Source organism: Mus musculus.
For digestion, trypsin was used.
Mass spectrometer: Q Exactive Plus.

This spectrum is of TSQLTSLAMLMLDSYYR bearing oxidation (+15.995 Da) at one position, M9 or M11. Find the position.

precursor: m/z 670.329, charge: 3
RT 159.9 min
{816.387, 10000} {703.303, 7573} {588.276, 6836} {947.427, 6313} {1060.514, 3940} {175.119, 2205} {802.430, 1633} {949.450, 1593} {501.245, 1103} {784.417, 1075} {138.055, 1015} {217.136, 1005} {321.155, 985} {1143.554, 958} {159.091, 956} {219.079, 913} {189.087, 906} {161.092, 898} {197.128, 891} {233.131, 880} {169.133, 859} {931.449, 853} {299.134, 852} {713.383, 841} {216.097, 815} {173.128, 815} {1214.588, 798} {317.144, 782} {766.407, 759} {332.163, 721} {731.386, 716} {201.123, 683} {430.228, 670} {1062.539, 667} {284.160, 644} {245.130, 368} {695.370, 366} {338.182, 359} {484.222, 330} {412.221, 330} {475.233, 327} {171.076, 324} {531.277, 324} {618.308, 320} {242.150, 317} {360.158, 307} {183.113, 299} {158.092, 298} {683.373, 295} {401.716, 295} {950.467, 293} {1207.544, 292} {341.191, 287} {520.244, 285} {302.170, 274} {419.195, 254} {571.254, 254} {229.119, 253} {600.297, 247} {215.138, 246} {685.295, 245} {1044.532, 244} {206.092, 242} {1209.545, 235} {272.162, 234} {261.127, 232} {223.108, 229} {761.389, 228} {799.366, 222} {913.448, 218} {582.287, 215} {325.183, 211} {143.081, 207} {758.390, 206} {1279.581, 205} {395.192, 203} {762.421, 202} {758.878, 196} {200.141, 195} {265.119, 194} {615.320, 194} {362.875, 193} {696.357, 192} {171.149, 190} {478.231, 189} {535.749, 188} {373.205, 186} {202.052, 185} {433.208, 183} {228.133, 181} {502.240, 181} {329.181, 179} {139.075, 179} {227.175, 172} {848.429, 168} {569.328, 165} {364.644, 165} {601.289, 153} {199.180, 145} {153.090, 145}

Compatible with y7 at 947.427, y8 at 1060.514 and b10 at 1062.539: M9. Not compatible: M11. The site of modification is M9; the peptide is TSQLTSLAM[Oxidation]LMLDSYYR.

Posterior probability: 0.99
Assigned peaks: 816.387 [y6] | 703.303 [y5] | 588.276 [y4] | 947.427 [y7] | 1060.514 [y8] | 175.119 [y1] | 802.430 [b8] | 501.245 [y3] | 784.417 [b8-H2O] | 217.136 [int(LM-CO)] | 321.155 [y2-NH3] | 1143.554 [y9-CH4SO] | 219.079 [int(AM[Oxidation])] | 189.087 [b2] | 161.092 [a2] | 197.128 [int(LT-H2O)] | 233.131 [int(M[Oxidation]L-CO)] | 931.449 [b9-H2O] | 299.134 [b3-H2O] | 713.383 [b7-H2O] | 216.097 [int(SQ)] | 173.128 [int(SL-CO)] | 1214.588 [y10-CH4SO] | 317.144 [b3] | 332.163 [int(LAM[Oxidation])] | 731.386 [b7] | 201.123 [int(SL)] | 430.228 [b4] | 1062.539 [b10] | 284.160 [int(LTS-H2O)] | 245.130 [int(LM)] | 338.182 [y2] | 484.222 [y3-NH3] | 412.221 [b4-H2O] | 171.076 [b2-H2O] | 531.277 [b5] | 618.308 [b6] | 242.150 [int(QL)] | 360.158 [int(MLD)] | 183.113 [int(SL-H2O)] | 158.092 [y1-NH3] | 1207.544 [y9] | 302.170 [int(LTS)] | 419.195 [int(SLAM[Oxidation])] | 571.254 [y4-NH3] | 229.119 [int(LD)] | 600.297 [b6-H2O] | 215.138 [int(LT)] | 685.295 [y5-H2O] | 1044.532 [b10-H2O] | 272.162 [int(SLA)] | 261.127 [int(M[Oxidation]L)] | 799.366 [y6-NH3] | 373.205 [int(TSLA)] | 329.181 [int(SQL)]